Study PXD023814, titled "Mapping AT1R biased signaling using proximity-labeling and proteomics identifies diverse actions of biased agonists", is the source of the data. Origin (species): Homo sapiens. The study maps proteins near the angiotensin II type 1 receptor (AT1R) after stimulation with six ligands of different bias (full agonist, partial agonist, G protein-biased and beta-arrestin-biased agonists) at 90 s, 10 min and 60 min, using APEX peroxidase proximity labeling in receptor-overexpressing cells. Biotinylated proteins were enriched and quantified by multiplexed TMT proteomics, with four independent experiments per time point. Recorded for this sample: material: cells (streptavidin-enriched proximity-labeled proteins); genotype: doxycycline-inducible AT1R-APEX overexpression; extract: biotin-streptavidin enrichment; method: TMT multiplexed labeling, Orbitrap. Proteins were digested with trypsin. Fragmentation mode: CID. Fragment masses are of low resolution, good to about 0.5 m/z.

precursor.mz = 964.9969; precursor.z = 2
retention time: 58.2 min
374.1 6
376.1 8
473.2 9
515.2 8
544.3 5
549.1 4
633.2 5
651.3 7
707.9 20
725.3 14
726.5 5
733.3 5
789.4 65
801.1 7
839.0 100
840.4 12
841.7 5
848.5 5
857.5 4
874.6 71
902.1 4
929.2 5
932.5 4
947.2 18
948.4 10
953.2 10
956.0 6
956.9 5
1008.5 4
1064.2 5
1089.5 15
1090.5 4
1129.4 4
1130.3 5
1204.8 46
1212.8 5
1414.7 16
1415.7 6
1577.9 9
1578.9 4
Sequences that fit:
  (tmt)-DGFLADQLDPIYVAY, 99%
PTMs: a TMT 6/10/11-plex tag on the N-terminus; Precursor mass error: +1.1 ppm; Matched intensity: 32%; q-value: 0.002; Measured neutral mass: 1927.979 Da; Peptide ends: one end was not made by the enzyme
Marked peaks:
a2: 374.1
y4: 515.2
b3: 549.1
y6: 725.3
y6 iso1: 726.5
b5: 733.3
y7: 840.4
b6: 848.5
y8: 953.2
precursor-18(2+): 956.0
b8: 1089.5
b8 iso1: 1090.5
b9: 1204.8
b11: 1414.7
b11 iso1: 1415.7
b12: 1577.9
b12 iso1: 1578.9